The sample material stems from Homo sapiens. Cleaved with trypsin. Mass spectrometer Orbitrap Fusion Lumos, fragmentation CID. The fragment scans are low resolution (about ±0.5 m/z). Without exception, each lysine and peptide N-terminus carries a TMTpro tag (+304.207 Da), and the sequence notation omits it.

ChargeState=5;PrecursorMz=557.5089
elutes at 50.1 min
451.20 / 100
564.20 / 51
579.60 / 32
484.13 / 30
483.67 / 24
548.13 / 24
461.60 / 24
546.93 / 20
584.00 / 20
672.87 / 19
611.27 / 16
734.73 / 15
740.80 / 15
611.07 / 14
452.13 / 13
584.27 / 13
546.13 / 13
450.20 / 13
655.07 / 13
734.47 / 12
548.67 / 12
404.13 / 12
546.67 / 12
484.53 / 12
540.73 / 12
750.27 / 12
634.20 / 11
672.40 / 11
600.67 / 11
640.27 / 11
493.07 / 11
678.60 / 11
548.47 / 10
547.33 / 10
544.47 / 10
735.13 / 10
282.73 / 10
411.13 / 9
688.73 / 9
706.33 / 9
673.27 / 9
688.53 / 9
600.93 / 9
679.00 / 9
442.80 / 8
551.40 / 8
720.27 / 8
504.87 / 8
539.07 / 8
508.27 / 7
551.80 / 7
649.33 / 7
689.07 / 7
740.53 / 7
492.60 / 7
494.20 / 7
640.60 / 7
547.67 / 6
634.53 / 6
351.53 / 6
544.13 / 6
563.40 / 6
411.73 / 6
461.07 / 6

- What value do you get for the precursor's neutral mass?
  A neutral mass of 2782.508 Da follows from (m/z − 1.00728) × 5.

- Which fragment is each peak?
  451.20: y1; 452.13: y1 isotope; 564.20: a3 or y2; 720.27: b4

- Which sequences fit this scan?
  {"ADTQTYQPYNKDWIK": "98%"}

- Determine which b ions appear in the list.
  b4.

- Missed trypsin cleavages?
  Yes: after K11 (1 in all).

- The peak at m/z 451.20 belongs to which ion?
  m/z 451.20 is labelled y1, which refers to the last residue (K), charge 1+.